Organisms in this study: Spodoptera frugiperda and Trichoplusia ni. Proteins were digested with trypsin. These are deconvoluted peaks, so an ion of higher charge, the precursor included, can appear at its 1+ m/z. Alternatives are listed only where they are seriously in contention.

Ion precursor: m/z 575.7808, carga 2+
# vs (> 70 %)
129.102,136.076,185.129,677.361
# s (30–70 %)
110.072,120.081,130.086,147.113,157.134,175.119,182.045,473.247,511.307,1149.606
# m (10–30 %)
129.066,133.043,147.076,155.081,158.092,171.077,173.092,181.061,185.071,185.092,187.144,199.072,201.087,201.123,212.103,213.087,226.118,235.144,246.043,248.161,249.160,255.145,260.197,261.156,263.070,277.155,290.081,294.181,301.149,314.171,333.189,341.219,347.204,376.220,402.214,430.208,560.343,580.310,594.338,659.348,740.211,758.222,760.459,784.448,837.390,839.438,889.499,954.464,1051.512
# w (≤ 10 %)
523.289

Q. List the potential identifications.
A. LAEC[+57.0215]PGFGATK
Confidence: 99%

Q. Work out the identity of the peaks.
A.
| m/z | ion |
|---|---|
| 147.11 | y1 |
| 248.16 | y2 |
| 376.22 | y4 |
| 523.29 | y5 |
| 580.31 | y6 |
| 677.36 | y7 |
| 837.39 | y8 |
| 185.13 | b2 |
| 314.17 | b3 |
| 129.10 | y1-H2O |
| 130.09 | y1-NH3 |
| 659.35 | y7-H2O |
| 157.13 | a2 |
| 430.21 | int PGFGA |
| 120.08 | F immonium |
| 133.04 | C(cam) immonium |

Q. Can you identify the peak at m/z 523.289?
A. It is y5 at m/z 523.289: the last 5 residues (FGATK), charge 1+.